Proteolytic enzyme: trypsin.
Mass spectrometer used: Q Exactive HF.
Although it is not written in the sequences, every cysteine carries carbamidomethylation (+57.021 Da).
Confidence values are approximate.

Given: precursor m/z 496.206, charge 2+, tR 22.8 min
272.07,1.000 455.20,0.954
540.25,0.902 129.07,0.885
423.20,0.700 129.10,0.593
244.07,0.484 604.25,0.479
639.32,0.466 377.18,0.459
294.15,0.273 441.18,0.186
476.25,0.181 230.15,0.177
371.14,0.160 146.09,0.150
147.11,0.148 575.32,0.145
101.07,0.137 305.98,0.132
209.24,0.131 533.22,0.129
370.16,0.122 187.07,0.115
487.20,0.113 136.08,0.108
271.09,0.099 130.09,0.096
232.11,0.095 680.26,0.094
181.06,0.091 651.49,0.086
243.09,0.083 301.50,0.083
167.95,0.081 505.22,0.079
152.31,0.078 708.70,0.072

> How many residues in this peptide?
Length: 7 residues.

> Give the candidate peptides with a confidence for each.
#1 QCVYM[Oxidation]M[Oxidation]K | confident

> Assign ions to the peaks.
272.07 is b2-NH3 | 540.25 is y4-CH4SO | 129.10 is y1-H2O | 604.25 is y4 | 639.32 is y5-CH4SO | 377.18 is y3-CH4SO | 294.15 is y2 | 441.18 is y3 | 230.15 is y2-CH4SO | 371.14 is b3-NH3 | 147.11 is y1 | 101.07 is a1 | 533.22 is b4-H2O | 370.16 is b3-H2O | 487.20 is parent-H2O^2 | 136.08 is Imm-Y | 271.09 is b2-H2O | 130.09 is y1-NH3 | 680.26 is b5-H2O

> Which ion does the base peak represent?
m/z 272.07 is identified as b2-NH3, representing the first 2 residues (QC), charge 1+ after loss of ammonia.

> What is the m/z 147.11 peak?
Ion: y1. m/z: 147.11. Corresponds to the last residue (K), charge 1+.

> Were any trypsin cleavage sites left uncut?
No missed cleavages.